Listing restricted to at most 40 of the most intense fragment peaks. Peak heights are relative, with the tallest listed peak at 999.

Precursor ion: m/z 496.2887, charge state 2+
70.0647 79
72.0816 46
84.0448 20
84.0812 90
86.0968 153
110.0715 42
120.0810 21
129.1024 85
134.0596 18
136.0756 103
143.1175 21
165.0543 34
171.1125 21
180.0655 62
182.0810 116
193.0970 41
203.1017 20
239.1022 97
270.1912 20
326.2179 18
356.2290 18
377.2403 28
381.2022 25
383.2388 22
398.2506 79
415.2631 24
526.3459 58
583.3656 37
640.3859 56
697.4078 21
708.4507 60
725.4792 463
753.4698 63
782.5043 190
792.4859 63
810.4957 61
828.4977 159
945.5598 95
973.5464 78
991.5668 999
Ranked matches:
1. RLQKGGLGY 0.99
Modifications: none
Calculated mass: 990.5611 Da
Cleavages seen: 7 of 8
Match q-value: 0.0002
Source protein: Tyrosine-protein kinase BAZ1B (BAZ1B, Q9UIG0)
Organism: Homo sapiens
Fragment matches:
70.0647 79 unknown
72.0816 46 unknown
84.0448 20 imm Q-17
84.0812 90 imm K-17
86.0968 153 imm L/I
110.0715 42 unknown
120.0810 21 unknown
129.1024 85 unknown
134.0596 18 unknown
136.0756 103 imm Y
143.1175 21 unknown
165.0543 34 unknown
171.1125 21 unknown
180.0655 62 unknown
182.0810 116 y1
193.0970 41 unknown
203.1017 20 unknown
239.1022 97 y2
270.1912 20 b2
326.2179 18 unknown
356.2290 18 internal KGGL
377.2403 28 b7^2
381.2022 25 unknown
383.2388 22 unknown
398.2506 79 b3
415.2631 24 unknown
526.3459 58 b4
583.3656 37 b5
640.3859 56 b6
697.4078 21 unknown
708.4507 60 unknown
725.4792 463 a7
753.4698 63 b7
782.5043 190 unknown
792.4859 63 b8-18
810.4957 61 b8
828.4977 159 unknown
945.5598 95 unknown
973.5464 78 unknown
991.5668 999 precursor

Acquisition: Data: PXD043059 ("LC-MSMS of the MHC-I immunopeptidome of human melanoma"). In terms of species, the sample is from Homo sapiens. Sample conditions: extract: MHC class I immunoprecipitated peptides. The peptides were not produced by a protease digestion step. The mass spectrometer used for acquisition was orbitrap.